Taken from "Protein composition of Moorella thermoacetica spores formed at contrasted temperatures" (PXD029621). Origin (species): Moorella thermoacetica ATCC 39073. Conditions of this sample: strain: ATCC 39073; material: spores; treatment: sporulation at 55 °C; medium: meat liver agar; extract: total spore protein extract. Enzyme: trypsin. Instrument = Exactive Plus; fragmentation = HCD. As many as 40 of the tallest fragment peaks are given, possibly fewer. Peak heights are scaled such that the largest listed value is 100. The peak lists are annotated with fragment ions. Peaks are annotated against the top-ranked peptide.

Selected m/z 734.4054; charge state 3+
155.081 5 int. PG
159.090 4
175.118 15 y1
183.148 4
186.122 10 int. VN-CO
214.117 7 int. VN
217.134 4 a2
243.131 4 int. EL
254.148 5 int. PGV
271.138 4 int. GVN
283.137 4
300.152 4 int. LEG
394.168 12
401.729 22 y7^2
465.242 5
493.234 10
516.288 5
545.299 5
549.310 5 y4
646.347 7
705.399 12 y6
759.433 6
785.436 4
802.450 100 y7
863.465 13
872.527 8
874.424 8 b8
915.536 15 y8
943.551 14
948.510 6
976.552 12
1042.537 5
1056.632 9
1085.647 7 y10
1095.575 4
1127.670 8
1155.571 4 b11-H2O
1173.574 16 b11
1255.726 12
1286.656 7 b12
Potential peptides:
  MLKLDGSELEGILPGVNFLR (fairly high, 90%)
Modifications: none
Calculated mass: 2200.1926 Da
Precursor mass error: +0.8 ppm
Intensity explained: 62%
Bonds covered: 8 of 19
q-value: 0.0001
Residues whose order the peaks leave open: M1-E8, L9-E10, G15-V16, N17-L19